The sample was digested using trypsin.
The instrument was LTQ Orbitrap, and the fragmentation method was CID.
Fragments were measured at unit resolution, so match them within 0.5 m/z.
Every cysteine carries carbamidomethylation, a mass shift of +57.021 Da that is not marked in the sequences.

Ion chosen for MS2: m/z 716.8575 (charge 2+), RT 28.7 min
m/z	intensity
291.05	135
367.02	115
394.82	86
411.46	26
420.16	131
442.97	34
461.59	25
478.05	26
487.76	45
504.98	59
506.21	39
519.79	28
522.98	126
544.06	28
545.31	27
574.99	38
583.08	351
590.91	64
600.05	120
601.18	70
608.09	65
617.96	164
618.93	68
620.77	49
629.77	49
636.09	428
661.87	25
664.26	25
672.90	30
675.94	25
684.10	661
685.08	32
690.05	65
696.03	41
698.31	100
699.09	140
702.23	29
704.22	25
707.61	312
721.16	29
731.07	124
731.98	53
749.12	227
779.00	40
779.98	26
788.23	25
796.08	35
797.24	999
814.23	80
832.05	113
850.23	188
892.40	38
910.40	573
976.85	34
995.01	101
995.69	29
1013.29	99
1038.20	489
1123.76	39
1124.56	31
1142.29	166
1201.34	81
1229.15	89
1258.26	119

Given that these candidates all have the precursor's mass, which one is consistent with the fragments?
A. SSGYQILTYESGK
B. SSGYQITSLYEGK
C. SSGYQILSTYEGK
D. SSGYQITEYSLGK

Best fit: A
Matched ions (b and y): 21 for A, 14 for B, 15 for C and 14 for D.

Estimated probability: 99%
Marked peaks: 291.05: y3, 367.02: a4, 394.82: b4, 420.16: y4, 504.98: b5-H2O, 519.79: y9²⁺, 522.98: b5, 583.08: y5, 608.09: a6, 617.96: b6-H2O, 629.77: y11²⁺, 636.09: b6, 684.10: y6, 685.08: y6 M+1, 707.61: prec-H2O²⁺, 721.16: a7, 731.07: b7-H2O, 731.98: b7-H2O M+1, 749.12: b7, 797.24: y7, 832.05: b8-H2O, 850.23: b8, 892.40: y8-H2O, 910.40: y8, 1013.29: b9, 1038.20: y9, 1142.29: b10, 1201.34: y10, 1229.15: b11, 1258.26: y11